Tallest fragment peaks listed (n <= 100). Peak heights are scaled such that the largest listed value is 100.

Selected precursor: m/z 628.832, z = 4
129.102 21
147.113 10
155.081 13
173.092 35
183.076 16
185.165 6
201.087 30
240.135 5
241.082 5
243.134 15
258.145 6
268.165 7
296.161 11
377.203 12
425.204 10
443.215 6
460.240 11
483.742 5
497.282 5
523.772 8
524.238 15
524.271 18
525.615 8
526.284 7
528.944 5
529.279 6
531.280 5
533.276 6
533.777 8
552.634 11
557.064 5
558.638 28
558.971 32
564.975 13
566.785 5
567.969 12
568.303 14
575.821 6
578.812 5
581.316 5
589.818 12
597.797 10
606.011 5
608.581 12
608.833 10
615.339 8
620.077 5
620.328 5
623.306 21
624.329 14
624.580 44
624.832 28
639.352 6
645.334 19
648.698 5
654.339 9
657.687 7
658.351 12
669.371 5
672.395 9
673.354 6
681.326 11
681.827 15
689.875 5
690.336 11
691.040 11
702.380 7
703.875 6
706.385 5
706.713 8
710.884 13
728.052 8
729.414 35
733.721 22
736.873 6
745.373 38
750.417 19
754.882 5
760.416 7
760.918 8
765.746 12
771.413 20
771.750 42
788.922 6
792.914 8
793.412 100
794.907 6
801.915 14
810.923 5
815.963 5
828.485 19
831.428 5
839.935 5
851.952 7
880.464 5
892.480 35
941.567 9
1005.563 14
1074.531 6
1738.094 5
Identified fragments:
* 147.11 = y1 +K
* 377.20 = y3 +TE
* 524.24 = y4 +M[Oxidation]
* 623.31 = y5 +V
* 793.41 = y7 +GL
* 892.48 = y8 +V
* 1005.56 = y9 +L
* 710.88 = y13 2+
* 657.69 = y17 3+
* 733.72 = y19 3+ +EV
* 771.41 = y20 3+ +L
* 578.81 = y20 4+
* 201.09 = b2 +EA
* 443.22 = b4 +LE
* 690.34 = b12 2+
* 810.92 = b14 2+ +KL
* 129.10 = y1-H2O
* 258.15 = y2-H2O
* 460.24 = y4-CH4SO
* 672.40 = y6-CH4SO
* 729.41 = y7-CH4SO
* 828.49 = y8-CH4SO
* 941.57 = y9-CH4SO
* 702.38 = y13-NH3 2+
* 183.08 = b2-H2O
* 296.16 = b3-H2O
* 425.20 = b4-H2O
* 524.27 = b5-H2O
* 1074.53 = b9-H2O
* 681.33 = b12-H2O 2+
* 745.37 = b13-H2O 2+
* 801.92 = b14-H2O 2+
* 173.09 = a2
* 624.33 = p-H2O 4+
* 624.58 = p-NH3 4+
* 243.13 = int(LE)
* 624.83 = p-NH3 4+ isotope
* 681.83 = b12-H2O 2+ isotope
* 771.75 = y20 3+ isotope
Candidate: EALEVQREHGTEKLVGLVM[Oxidation]TEK
Estimated confidence: 0.99
Theoretical neutral mass: 2511.3003 Da
Explained intensity: 60%
Bond coverage: 13 of 21
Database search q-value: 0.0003
From protein: Aminomethyltransferase (gcvT, Q8XD32)
Order not shown by the fragments: E1-A2, Q6-H9, G10-E12, G16-L17, T20-E21

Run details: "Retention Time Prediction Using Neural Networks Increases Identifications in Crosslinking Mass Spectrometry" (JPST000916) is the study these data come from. The sample was obtained from Escherichia coli. E. coli K-12 lysate SEC-fractionated, crosslinked with DSS, pooled, reduced/alkylated, LysC/trypsin digested, SCX and hSAX fractionated; nano-RP C18 50 cm LC, Q Exactive HF (or Fusion Lumos), top10 stepped-HCD, precursors z=3-6. Conditions of this sample: material: Fanconi anaemia monoubiquitin ligase complex; extract: SCX fractionation; fraction: SCX 25 to 28. Enzymatic digestion was performed using trypsin.